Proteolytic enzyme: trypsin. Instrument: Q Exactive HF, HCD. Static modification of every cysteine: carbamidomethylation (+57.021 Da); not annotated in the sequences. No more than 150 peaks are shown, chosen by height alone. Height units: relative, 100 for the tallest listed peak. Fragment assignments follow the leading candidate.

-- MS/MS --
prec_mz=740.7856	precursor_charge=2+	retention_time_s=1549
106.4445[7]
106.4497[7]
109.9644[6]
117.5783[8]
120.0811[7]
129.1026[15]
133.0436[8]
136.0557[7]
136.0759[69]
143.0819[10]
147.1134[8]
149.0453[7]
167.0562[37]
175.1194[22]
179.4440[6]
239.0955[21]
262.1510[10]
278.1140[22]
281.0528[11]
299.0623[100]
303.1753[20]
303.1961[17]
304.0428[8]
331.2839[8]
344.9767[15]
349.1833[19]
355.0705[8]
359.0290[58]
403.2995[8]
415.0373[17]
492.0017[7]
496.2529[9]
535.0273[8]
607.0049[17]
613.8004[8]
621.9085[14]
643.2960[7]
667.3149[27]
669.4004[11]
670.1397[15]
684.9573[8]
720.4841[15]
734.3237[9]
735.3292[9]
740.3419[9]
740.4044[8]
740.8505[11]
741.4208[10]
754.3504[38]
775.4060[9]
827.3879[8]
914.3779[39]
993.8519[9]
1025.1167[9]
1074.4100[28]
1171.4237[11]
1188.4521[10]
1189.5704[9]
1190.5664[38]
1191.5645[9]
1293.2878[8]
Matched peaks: y1 +R (175.1194); y2 +S (262.1510); y3 +S (349.1833); y4 +F (496.2529); y6 +GN (667.3149); y7 +S (754.3504); y8 +C (914.3779); y9 +C (1074.4100); y10 +N (1188.4521); y10-NH3 (1171.4237); immonium F (120.0811); immonium C(cam) (133.0436); immonium Y (136.0759)
Proposed sequence: [Acetyl]-SYNCCSGNFSSR
Estimated confidence: 99%
Lower-ranked matches: n/a
PTMs: acetylation on the N-terminus | Chemical formula: C58H85N19O23S2 | Error: +4.0 ppm | Bonds covered: 9 of 11 | Precursor neutral mass: 1479.557 Da